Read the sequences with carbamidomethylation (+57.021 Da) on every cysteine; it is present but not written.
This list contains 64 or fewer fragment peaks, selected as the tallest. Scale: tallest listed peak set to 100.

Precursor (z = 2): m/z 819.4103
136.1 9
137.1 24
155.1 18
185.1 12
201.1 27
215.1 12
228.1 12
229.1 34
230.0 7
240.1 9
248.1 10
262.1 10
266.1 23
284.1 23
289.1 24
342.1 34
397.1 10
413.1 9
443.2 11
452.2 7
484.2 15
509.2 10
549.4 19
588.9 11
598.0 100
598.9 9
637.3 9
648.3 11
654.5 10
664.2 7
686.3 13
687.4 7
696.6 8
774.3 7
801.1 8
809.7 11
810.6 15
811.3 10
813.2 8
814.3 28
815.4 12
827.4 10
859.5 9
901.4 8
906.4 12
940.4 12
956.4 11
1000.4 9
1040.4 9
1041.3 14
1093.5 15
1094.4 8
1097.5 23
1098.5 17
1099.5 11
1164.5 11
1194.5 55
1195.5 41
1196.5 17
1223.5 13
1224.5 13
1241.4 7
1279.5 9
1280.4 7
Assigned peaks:
342.1: b7(2+) or b4-17
137.1: y1-18
284.1: y2
266.1: y2-18
155.1: y1
1093.5: y9
810.6: prec-18(2+)
484.2: y4
1041.3: b10
1223.5: b12-18
1224.5: b12-18+i
228.1: b3-18
940.4: b9
1164.5: y10
956.4: y8
397.1: y3
827.4: y7
1279.5: y11
1094.4: y9+i
664.2: b7-18
1241.4: b12
1280.4: y11+i
Call: ASSLDAHEETISIEK[+8.0142] (99%)
Modifications: a heavy SILAC label on K15 | Formula: C62[13C]6H112N16[15N]2O28 | Calculated monoisotopic mass: 1636.8035 Da | Matched intensity: 31% | Bonds covered: 11 of 14 | From protein: Serine/threonine-protein phosphatase 4 regulatory subunit 1 (PPP4R1, Q8TF05) | Position in protein: 536-550 | Neutral mass: 1636.806 Da | Order not fixed by the main ion series: A1-L4

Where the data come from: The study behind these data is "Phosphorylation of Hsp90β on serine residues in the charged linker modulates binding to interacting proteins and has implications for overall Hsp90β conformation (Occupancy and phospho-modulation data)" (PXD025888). Source species: Homo sapiens. The experiment used Orbitrap Fusion as its mass spectrometer. Fragment m/z values are accurate only to about 0.5.